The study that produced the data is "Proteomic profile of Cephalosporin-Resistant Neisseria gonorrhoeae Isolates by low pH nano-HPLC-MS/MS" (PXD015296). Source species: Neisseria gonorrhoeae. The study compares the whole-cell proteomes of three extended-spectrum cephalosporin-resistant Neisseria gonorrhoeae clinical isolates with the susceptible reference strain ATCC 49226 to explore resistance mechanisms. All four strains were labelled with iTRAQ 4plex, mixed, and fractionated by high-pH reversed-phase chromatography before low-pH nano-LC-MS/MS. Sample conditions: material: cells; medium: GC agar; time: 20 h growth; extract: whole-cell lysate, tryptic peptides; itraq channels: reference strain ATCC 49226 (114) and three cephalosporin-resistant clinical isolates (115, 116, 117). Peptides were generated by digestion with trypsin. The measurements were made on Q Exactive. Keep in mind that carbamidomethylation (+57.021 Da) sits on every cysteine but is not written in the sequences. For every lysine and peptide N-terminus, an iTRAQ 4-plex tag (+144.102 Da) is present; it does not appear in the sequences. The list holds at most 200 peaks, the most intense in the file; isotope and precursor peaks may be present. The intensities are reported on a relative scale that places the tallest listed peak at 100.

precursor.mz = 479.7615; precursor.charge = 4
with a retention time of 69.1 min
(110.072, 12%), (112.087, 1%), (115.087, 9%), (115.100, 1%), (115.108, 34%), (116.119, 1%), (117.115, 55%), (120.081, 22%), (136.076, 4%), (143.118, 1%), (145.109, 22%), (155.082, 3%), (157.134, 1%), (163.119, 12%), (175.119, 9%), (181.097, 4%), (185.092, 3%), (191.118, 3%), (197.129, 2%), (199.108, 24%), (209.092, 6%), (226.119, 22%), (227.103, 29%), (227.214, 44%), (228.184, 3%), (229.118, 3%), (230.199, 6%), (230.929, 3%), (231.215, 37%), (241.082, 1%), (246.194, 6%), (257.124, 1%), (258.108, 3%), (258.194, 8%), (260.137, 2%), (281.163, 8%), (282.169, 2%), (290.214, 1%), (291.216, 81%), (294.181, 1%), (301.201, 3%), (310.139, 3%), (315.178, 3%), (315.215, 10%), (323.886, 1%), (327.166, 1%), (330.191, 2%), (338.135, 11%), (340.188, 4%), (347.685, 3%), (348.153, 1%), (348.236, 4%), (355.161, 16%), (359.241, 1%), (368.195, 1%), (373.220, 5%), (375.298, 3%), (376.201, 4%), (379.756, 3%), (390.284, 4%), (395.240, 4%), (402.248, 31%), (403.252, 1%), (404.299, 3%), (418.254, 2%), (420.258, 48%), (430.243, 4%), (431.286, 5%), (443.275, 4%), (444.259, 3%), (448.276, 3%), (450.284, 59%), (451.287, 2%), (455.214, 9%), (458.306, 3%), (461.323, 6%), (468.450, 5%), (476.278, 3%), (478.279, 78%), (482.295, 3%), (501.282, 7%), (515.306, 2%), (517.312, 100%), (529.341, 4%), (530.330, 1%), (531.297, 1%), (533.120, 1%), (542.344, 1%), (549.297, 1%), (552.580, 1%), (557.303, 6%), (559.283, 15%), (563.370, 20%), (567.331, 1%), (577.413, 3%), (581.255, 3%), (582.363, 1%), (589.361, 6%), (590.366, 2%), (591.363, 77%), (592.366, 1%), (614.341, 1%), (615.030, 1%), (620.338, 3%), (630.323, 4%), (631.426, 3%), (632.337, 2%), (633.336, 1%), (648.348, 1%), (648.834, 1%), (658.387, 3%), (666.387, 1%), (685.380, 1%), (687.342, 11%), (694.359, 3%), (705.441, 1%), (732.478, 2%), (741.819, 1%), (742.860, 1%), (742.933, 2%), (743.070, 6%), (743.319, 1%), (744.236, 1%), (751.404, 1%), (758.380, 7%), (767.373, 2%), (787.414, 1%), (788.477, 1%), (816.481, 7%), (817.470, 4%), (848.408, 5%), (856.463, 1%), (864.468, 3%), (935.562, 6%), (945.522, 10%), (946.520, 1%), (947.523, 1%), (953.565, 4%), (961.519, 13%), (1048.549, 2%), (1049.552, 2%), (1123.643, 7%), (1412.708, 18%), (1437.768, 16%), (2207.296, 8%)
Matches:
* IGYLPQEPELDPEK | 99%
Modified residues: only the fixed ones
Calculated monoisotopic mass: 1915.0182 Da
Precursor error: -0.7 ppm
Matched intensity: 55%
Cleavages seen: 9 of 13
Explained peaks: y3 at 517.312, y1 at 291.216, b4 at 591.363, a3 at 450.284, reporter ion at 117.115, y2 at 420.258, reporter ion at 115.108, y2-H2O at 402.248, int EP at 227.103, int EP-CO at 199.108, int PQ at 226.119, tag ion at 145.109, a4 at 563.370, int PQE at 355.161, b7 at 945.522, b2 at 315.215, int PELD at 455.214, b1 at 258.194, b6 at 816.481, a1 at 230.199, int EP-H2O at 209.092, immonium Y at 136.076, int PEL at 340.188, int QE at 258.108, int LD at 229.118, int PQEPE at 581.255, a3 M+1 at 451.287, y4 at 632.337, reporter ion at 116.119, y2-H2O M+1 at 403.252, y6-H2O at 856.463, b4 M+1 at 592.366, a6 at 788.477, y4 M+1 at 633.336, b7 M+1 at 946.520, b7 M+2 at 947.523